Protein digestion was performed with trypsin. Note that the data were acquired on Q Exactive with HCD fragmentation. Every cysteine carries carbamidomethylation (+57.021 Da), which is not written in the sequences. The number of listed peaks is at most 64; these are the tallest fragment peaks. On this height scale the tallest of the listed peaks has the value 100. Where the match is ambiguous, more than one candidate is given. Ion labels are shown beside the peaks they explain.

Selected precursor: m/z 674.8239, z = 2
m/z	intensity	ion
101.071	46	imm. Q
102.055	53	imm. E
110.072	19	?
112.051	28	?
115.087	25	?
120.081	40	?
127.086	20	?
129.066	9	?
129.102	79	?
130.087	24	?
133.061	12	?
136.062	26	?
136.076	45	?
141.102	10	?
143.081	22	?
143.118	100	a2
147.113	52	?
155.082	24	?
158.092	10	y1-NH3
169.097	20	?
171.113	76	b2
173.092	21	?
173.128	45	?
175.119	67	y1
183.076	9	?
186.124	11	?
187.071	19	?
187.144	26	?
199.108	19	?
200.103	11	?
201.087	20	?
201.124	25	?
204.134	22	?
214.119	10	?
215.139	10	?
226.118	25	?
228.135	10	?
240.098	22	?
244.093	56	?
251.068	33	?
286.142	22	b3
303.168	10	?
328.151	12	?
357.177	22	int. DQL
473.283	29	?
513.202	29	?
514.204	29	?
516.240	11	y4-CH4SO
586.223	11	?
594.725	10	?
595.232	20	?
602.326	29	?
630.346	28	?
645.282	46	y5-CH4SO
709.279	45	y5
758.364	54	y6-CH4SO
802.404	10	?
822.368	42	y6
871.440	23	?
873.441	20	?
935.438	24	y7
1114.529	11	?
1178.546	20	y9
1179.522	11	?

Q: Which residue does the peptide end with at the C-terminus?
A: Arginine, i.e. R.

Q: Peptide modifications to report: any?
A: Yes - oxidation on M10.

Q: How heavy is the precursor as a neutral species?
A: The value is 1347.633 Da, the product of (m/z − 1.00728) and 2.

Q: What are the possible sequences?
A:
1) AVDQLIEEEM[Oxidation]R, 99%

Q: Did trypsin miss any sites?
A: No missed sites.

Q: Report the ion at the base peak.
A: m/z 143.118 = a2; the first 2 residues (AV), charge 1+, minus CO.